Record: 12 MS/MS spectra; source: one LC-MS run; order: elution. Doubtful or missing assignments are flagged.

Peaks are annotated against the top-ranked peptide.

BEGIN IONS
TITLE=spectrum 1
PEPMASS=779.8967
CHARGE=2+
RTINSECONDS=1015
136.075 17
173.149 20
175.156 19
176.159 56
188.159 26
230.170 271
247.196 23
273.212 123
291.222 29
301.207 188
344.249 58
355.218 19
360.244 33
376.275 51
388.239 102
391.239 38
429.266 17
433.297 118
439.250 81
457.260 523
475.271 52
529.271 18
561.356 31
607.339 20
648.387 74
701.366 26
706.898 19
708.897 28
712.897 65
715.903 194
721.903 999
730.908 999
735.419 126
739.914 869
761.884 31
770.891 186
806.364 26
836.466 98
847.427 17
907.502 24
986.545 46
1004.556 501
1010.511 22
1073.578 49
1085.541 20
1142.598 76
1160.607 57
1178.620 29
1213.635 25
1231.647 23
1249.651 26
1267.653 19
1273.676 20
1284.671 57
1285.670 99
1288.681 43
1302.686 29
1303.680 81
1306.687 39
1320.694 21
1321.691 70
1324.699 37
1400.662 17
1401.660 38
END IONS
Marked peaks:
376.28	y1
433.30	y2
561.36	y3
648.39	y4
735.42	y5
836.47	y6
907.50	y7
1004.56	y8
301.21	b1
388.24	b2
986.55	y8-H2O
1073.58	y9-H3PO4
1160.61	y10-H3PO4
457.26	b3-H3PO4
806.36	b6-H2O
1085.54	b10-H3PO4
273.21	a1
360.24	a2
730.91	prec-H3PO4(2+)
770.89	prec-H2O(2+)
230.17	tag ion
Top hit: (tmt)-ASS(ph)PATSSQGK(tmt) (99%)
Share of listed intensity explained: 51% | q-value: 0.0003 | Source protein: Ribosome-binding protein 1 (Rrbp1, Q99PL5) | Residues: 189-199 | Neutral mass: 1557.779 Da

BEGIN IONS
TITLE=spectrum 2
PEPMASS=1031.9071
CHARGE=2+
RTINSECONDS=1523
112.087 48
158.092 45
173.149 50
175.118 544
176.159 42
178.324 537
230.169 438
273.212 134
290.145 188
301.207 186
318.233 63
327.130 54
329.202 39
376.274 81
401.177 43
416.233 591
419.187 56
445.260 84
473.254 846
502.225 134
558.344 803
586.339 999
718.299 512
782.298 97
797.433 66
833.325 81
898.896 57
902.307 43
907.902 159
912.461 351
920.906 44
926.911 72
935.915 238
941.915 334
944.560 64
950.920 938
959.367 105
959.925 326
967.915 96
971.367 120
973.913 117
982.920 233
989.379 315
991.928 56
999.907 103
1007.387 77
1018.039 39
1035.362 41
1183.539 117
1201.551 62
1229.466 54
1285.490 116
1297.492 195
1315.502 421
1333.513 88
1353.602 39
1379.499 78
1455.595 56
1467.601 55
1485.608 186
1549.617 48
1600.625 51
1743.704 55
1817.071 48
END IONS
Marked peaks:
175.12	y1
290.15	y2
419.19	y3
782.30	y6
301.21	b1
416.23	b2
473.25	b3
586.34	b4
797.43	b6
912.46	b7
158.09	y1-NH3
401.18	y3-H2O
502.23	y4-CH4SO
718.30	y6-CH4SO
833.33	y7-CH4SO
1379.50	y12-H3PO4
1183.54	b10-H3PO4
273.21	a1
445.26	a3
558.34	a4
982.92	prec-H3PO4(2+)
999.91	prec-CH4SO(2+)
327.13	internal PND
112.09	imm. R-NH3
230.17	tag ion
Top hit: (tmt)-ADGIPNDSS(ph)DSEM(ox)EDR (55%); (tmt)-ADGIPNDS(ph)SDSEM(ox)EDR (35%); (tmt)-ADGIPNDSSDS(ph)EM(ox)EDR (10%)
Source protein: 3'-5' RNA helicase YTHDC2 (Ythdc2, B2RR83) | Residues: 1097-1112 | Neutral mass: 2061.800 Da

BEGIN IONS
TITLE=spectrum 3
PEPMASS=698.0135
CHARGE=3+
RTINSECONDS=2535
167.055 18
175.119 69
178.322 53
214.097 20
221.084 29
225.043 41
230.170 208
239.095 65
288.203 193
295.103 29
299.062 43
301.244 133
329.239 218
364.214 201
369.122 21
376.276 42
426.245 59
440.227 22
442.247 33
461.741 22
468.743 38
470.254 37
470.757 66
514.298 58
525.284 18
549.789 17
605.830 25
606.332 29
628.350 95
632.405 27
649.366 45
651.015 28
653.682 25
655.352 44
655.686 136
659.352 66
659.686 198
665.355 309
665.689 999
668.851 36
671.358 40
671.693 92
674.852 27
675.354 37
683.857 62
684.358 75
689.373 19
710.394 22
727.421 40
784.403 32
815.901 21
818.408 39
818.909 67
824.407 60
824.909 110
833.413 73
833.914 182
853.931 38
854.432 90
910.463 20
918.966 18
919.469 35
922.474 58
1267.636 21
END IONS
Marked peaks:
175.12	y1
288.20	y2
514.30	y4
727.42	y6
364.21	y6(2+)
470.25	y8(2+)
605.83	y11(2+)
329.24	b1
628.35	b4
710.39	y6-NH3
922.47	y8-NH3
461.74	y8-NH3(2+)
683.86	y13-H3PO4(2+)
833.41	y16-H3PO4(2+)
784.40	b6-H3PO4
1267.64	b11-H3PO4
853.93	b15-H3PO4(2+)
301.24	a1
665.36	prec-H3PO4(3+)
440.23	internal GRPE
230.17	tag ion
606.33	y11(2+)+i
684.36	y13-H3PO4(2+)+i
Top hit: (tmt)-VPSDSS(ph)LGTPDGRPELR (50%); (tmt)-VPSDS(ph)SLGTPDGRPELR (45%); (tmt)-VPSDSSLGT(ph)PDGRPELR (5%)
Source protein: Cdc42-interacting protein 4 (Trip10, Q8CJ53) | Residues: 294-310 | Neutral mass: 2091.019 Da

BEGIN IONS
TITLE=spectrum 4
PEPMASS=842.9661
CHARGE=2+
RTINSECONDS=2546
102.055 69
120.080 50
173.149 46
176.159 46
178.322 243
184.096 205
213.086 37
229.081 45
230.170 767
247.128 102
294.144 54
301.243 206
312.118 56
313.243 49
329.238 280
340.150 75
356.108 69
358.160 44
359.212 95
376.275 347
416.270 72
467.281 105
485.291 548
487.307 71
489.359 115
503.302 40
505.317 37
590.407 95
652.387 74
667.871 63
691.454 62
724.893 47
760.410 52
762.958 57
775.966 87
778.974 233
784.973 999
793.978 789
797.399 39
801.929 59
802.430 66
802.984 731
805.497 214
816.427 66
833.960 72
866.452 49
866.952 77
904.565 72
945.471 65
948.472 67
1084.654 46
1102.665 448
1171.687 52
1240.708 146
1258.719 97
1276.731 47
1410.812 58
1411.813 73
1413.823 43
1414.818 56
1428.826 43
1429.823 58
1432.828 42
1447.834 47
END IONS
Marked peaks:
376.28	y1
489.36	y2
590.41	y3
691.45	y4
805.50	y5
904.57	y6
1102.67	y8
329.24	b1
416.27	b2
1084.65	y8-H2O
1171.69	y9-H3PO4
1258.72	y10-H3PO4
485.29	b3-H3PO4
301.24	a1
793.98	prec-H3PO4(2+)
833.96	prec-H2O(2+)
230.17	tag ion
Top hit: (tmt)-VSS(ph)PTVNTTLK(tmt) (98%)
Share of listed intensity explained: 46% | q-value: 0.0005 | Source protein: Kinesin light chain 4 (Klc4, Q9DBS5) | Residues: 458-468 | Neutral mass: 1683.918 Da

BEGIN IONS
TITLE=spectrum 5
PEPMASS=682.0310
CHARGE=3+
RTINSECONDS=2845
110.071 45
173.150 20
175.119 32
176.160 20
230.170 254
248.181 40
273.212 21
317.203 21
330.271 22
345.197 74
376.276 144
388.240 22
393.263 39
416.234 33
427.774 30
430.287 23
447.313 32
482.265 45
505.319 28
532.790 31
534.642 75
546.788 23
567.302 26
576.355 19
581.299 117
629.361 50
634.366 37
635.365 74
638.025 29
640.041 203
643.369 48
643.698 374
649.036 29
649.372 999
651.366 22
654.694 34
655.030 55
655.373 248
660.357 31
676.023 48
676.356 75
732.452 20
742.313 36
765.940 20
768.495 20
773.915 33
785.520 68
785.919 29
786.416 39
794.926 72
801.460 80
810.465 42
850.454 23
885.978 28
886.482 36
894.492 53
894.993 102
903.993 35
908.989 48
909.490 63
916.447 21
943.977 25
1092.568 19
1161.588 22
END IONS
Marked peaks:
376.28	y1
785.52	y5
393.26	y5(2+)
850.45	y12(2+)
567.30	y12(3+)
345.20	b1
416.23	b2
660.36	b4
482.27	b6(2+)
1092.57	b7
546.79	b7(2+)
768.50	y5-NH3
427.77	y6-H3PO4(2+)
765.94	y11-H3PO4(2+)
801.46	y12-H3PO4(2+)
1161.59	b8-H3PO4
581.30	b8-H3PO4(2+)
785.92	b12-H3PO4(2+)
317.20	a1
388.24	a2
649.37	prec-H3PO4(3+)
676.02	prec-H2O(3+)
676.36	prec-NH3(3+)
230.17	tag ion
786.42	b12-H3PO4(2+)+i
Top hit: (tmt)-DAPFFRES(ph)PVGRK(tmt) (99%)
Share of listed intensity explained: 51% | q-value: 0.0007 | Source protein: Periphilin-1 (Pphln1, Q8K2H1) | Residues: 140-152 | Neutral mass: 2043.071 Da

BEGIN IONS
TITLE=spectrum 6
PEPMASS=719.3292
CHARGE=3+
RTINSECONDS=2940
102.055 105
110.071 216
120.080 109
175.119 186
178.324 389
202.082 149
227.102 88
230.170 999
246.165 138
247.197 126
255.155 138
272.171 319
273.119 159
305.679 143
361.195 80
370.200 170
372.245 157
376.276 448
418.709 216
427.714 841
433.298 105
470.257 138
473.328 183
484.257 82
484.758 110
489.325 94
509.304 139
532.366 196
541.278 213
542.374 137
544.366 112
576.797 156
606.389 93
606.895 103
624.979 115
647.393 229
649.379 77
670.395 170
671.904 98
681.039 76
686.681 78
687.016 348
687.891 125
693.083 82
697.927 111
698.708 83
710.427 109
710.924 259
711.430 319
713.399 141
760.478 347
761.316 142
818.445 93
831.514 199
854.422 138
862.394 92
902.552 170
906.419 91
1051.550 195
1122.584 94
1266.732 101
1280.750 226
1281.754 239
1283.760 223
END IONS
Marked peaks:
175.12	y1
272.17	y2
372.25	b2
509.30	b3
255.16	b3(2+)
305.68	b4(2+)
370.20	b5(2+)
854.42	b6
427.71	b6(2+)
484.26	b7(2+)
541.28	b8(2+)
576.80	b9(2+)
906.42	y8-H3PO4
361.20	b5-H2O(2+)
418.71	b6-H2O(2+)
102.06	imm. E
110.07	imm. H
230.17	tag ion
Top hit: (tmt)-AAHTEDINAC(mmts)TLTTS(ph)PR (55%); (tmt)-AAHTEDINAC(mmts)TLT(ph)TSPR (15%); (tmt)-AAHTEDINAC(mmts)T(ph)LTTSPR (15%); (tmt)-AAHTEDINAC(mmts)TLTT(ph)SPR (15%)
Source protein: RAF proto-oncogene serine/threonine-protein kinase (Raf1, Q99N57) | Residues: 628-644 | Neutral mass: 2154.966 Da

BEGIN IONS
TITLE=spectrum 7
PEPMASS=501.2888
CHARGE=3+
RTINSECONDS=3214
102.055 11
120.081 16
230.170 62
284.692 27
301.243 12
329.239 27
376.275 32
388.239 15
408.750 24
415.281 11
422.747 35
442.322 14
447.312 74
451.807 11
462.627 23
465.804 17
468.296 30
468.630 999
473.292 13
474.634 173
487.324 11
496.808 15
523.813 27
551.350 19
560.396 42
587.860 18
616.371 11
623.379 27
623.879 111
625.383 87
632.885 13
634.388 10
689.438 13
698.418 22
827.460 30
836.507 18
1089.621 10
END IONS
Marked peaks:
376.28	y1
447.31	y2
560.40	y3
689.44	y4
836.51	y5
496.81	y6(2+)
329.24	b1
284.69	b3-H3PO4(2+)
422.75	b5-H3PO4(2+)
301.24	a1
468.63	prec-H3PO4(3+)
102.06	imm. E
120.08	imm. F
230.17	tag ion
Top hit: (tmt)-VT(ph)RFEIAK(tmt) (99%)
Share of listed intensity explained: 66% | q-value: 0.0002 | Source protein: Titin (Ttn, A2ASS6) | Residues: 25766-25773 | Neutral mass: 1500.845 Da

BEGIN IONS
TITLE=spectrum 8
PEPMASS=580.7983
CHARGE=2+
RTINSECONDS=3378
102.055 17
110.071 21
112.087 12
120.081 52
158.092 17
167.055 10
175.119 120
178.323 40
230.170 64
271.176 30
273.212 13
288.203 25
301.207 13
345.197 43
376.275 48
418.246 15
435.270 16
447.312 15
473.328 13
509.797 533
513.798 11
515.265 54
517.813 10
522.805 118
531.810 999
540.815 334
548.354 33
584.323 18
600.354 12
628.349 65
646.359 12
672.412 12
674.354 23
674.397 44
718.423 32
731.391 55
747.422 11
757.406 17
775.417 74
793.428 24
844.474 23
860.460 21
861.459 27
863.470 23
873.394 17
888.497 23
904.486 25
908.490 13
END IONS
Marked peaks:
175.12	y1
288.20	y2
435.27	y3
548.35	y4
345.20	b1
873.39	b5
158.09	y1-NH3
271.18	y2-NH3
718.42	y6-H3PO4
515.27	b3-H3PO4
628.35	b4-H3PO4
775.42	b5-H3PO4
888.50	b6-H3PO4
418.25	a2
531.81	prec-H3PO4(2+)
112.09	imm. R-NH3
120.08	imm. F
230.17	tag ion
Top hit: (tmt)-DTS(ph)LFLR (60%); (tmt)-DT(ph)SLFLR (40%)
Source protein: Hormone-sensitive lipase (Lipe, P54310) | Residues: 510-516 | Neutral mass: 1159.582 Da

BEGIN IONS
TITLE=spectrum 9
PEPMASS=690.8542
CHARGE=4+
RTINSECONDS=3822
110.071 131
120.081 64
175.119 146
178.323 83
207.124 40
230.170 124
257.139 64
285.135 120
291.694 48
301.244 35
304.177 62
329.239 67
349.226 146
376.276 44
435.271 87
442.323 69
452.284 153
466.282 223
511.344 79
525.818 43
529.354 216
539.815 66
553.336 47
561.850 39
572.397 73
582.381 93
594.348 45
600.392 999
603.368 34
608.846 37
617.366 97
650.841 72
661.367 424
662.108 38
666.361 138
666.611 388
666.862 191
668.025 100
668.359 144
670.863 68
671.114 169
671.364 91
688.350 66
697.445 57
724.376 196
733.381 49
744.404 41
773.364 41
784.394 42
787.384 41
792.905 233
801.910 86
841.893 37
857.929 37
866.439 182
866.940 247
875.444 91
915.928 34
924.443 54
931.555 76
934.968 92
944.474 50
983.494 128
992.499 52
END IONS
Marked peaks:
175.12	y1
435.27	y3
661.37	y5
773.36	y12(2+)
841.89	y13(2+)
329.24	b1
442.32	b2
529.35	b3
600.39	b4
697.45	b5
931.56	b7
466.28	b7(2+)
539.82	b8(2+)
744.40	y6-H3PO4
650.84	y11-H3PO4(2+)
724.38	y12-H3PO4(2+)
792.91	y13-H3PO4(2+)
866.44	y14-H3PO4(2+)
934.97	y15-H3PO4(2+)
983.49	y16-H3PO4(2+)
511.34	b3-H2O
582.38	b4-H2O
301.24	a1
572.40	a4
666.36	prec-H3PO4(4+)
257.14	internal HF-CO
285.14	internal HF
110.07	imm. H
120.08	imm. F
230.17	tag ion
666.61	prec-H3PO4(4+)+i
666.86	prec-H3PO4(4+)+2i
866.94	y14-H3PO4(2+)+i
Top hit: (tmt)-VLSAPPHFHFGQTNRT(ph)PEFLR (95%)
Share of listed intensity explained: 71% | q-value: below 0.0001 | Source protein: Elongation factor 1-gamma (Eef1g, Q9D8N0) | Residues: 31-51 | Neutral mass: 2759.388 Da

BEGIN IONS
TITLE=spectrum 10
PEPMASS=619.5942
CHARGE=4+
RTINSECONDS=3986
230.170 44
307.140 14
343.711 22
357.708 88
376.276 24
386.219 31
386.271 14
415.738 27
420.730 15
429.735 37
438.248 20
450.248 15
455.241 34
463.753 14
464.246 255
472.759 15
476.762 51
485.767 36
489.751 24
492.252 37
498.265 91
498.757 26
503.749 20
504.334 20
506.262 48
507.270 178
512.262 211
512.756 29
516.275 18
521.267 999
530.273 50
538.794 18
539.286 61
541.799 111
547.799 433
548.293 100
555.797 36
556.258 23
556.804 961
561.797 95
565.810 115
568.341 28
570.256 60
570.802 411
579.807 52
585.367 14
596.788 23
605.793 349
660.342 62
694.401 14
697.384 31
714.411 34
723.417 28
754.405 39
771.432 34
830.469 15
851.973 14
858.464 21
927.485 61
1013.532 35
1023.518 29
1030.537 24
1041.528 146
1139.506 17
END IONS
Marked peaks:
376.28	y1
504.33	y2
1030.54	y7
694.40	y8(2+)
851.97	y11(2+)
492.25	b2
660.34	b4
723.42	b9(2+)
714.41	b9-H2O(2+)
230.17	tag ion
Top hit: (tmt)-C(mmts)IPALDSLK(tmt)PANEDQK(tmt) (90%)
Share of listed intensity explained: 5% | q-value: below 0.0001 | Source protein: 60 kDa heat shock protein, mitochondrial (Hspd1, P63038) | Residues: 447-462 | Neutral mass: 2474.348 Da

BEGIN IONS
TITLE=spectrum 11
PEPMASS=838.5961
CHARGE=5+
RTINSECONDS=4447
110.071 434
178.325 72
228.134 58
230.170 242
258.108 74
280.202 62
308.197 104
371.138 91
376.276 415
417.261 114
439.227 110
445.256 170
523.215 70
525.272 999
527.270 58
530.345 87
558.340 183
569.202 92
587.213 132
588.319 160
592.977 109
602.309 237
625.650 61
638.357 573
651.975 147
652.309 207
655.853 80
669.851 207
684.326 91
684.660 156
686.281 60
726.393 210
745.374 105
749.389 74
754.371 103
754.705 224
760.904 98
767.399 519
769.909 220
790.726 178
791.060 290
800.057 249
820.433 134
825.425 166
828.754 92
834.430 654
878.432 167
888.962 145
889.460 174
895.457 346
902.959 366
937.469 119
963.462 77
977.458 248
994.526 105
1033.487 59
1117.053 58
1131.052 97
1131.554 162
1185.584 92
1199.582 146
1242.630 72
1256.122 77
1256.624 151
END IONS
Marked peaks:
376.28	y1
525.27	y2
638.36	y3
767.40	y4
895.46	y5
994.53	y6
588.32	b6(2+)
669.85	b7(2+)
726.39	b8(2+)
769.91	b9(2+)
834.43	b10(2+)
902.96	b11(2+)
602.31	b11(3+)
977.46	b12(2+)
651.98	b12(3+)
684.33	b13(3+)
1131.05	b15(2+)
754.37	b15(3+)
1199.58	b16(2+)
800.06	b16(3+)
1256.12	b17(2+)
749.39	y4-H2O
878.43	y5-NH3
439.23	y5-H2O(2+)
760.90	b9-H2O(2+)
825.43	b10-H2O(2+)
228.13	internal VQ
258.11	internal QE
308.20	internal PPL
445.26	internal PPLH
558.34	internal PPLHI
110.07	imm. H
230.17	tag ion
652.31	b12(3+)+i
684.66	b13(3+)+i
754.71	b15(3+)+i
1131.55	b15(2+)+i
1256.62	b17(2+)+i
Top hit: (tmt)-ESEK(tmt)ENYLSEHC(mmts)PPLHIPGSM(ox)S(ph)EVQELC(mmts)K(tmt) (55%); (tmt)-ESEK(tmt)ENYLSEHC(mmts)PPLHIPGS(ph)M(ox)SEVQELC(mmts)K(tmt) (45%)
Source protein: Troponin I, fast skeletal muscle (Tnni2, P13412) | Residues: 38-66 | Neutral mass: 4187.944 Da

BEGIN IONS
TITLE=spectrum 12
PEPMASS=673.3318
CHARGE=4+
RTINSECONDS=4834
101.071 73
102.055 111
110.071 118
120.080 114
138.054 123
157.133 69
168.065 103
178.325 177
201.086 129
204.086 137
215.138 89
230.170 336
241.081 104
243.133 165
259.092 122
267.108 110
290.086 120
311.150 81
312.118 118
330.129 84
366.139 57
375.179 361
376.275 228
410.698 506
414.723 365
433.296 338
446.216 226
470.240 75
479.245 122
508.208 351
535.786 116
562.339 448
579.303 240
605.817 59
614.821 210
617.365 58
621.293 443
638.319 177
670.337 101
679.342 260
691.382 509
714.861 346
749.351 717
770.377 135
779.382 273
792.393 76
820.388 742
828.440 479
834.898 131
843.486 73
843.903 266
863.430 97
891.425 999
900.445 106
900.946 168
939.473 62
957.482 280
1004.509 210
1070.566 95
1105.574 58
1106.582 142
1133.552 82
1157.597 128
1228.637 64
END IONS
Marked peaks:
376.28	y1
433.30	y2
562.34	y3
691.38	y4
828.44	y5
414.72	y5(2+)
957.48	y6
479.25	y6(2+)
1070.57	y7
535.79	y7(2+)
1157.60	y8
579.30	y8(2+)
1228.64	y9
614.82	y9(2+)
679.34	y10(2+)
714.86	y11(2+)
779.38	y12(2+)
843.90	y13(2+)
900.45	y14(2+)
508.21	b2
621.29	b3
749.35	b4
820.39	b5
891.43	b6
1004.51	b7
1133.55	b8
939.47	y6-H2O
470.24	y6-H2O(2+)
605.82	y9-H2O(2+)
670.34	y10-H2O(2+)
770.38	y12-H2O(2+)
834.90	y13-H2O(2+)
792.39	a5
863.43	a6
201.09	internal EA
215.14	internal EL-CO
241.08	internal EE-H2O
243.13	internal EL
259.09	internal EE
267.11	internal EH
312.12	internal EEA-H2O
330.13	internal EEA
101.07	imm. Q
102.06	imm. E
110.07	imm. H
230.17	tag ion
900.95	y14(2+)+i
Top hit: (tmt)-C(mmts)ELQAALEEAEASLEHEEGK(tmt) (50%); (tmt)-C(mmts)EIQAALEEAEASLEHEEGK(tmt) (50%)
Neutral mass: 2689.298 Da

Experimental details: Sample source (organism): Mus musculus. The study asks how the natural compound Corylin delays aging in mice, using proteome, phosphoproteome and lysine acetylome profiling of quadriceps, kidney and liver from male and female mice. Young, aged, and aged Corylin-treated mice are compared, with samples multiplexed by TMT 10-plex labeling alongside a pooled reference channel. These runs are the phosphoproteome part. Recorded for this sample: strain: C57BL/6J; material: quadriceps muscle; extract: TiO2 phosphopeptide enrichment (acetyl-lysine flow-through); sex: female; mixed groups: young, aged, aged + Corylin, pooled reference. The protease used was trypsin. Spectra from Orbitrap Fusion Lumos.